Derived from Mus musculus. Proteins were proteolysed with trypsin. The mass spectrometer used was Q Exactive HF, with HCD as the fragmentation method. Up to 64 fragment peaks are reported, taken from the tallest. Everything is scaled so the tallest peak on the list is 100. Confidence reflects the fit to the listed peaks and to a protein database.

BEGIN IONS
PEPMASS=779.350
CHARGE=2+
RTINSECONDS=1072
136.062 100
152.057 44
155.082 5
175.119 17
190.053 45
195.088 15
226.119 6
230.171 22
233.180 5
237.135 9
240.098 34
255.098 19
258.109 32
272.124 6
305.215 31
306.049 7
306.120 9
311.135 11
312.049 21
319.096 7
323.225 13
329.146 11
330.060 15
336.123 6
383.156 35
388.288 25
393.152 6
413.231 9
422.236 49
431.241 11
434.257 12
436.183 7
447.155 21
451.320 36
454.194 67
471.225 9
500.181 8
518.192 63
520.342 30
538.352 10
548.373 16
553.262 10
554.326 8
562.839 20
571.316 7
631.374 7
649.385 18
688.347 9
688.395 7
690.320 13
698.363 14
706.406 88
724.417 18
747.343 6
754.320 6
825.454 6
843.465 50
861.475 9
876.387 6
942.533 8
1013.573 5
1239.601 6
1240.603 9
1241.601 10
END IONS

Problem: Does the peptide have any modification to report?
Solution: Yes. What should be reported: acetylation on the N-terminus, oxidation on M1, phosphorylation on S9 and a TMTpro tag on K10.

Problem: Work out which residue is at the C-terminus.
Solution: It is lysine (K).

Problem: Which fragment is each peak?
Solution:
451.32,y(1) +K[TMTpro]
471.23,y(5) 2+
1239.60,y(8) +QAV
190.05,b(1) +[Acetyl]-M[Oxidation]
319.10,b(2) +E
447.16,b(3) +Q
518.19,b(4) +A
754.32,b(6) +VH
520.34,y(2)-H3PO4
649.39,y(3)-H3PO4
706.41,y(4)-H3PO4
843.47,y(5)-H3PO4
422.24,y(5)-H3PO4 2+
942.53,y(6)-H3PO4
1013.57,y(7)-H3PO4
571.32,y(8)-H3PO4 2+
255.10,b(2)-CH4SO
383.16,b(3)-CH4SO
454.19,b(4)-CH4SO
500.18,b(4)-H2O
553.26,b(5)-CH4SO
690.32,b(6)-CH4SO
747.34,b(7)-CH4SO
876.39,b(8)-CH4SO
311.14,internal EQA-H2O
329.15,internal EQA
305.22,intact tag
1240.60,y(8) iso1
1241.60,y(8) iso2

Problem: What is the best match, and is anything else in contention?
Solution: [Acetyl]-M[Oxidation]EQAVHGES[Phospho]K[TMTpro] [very strong, 99%]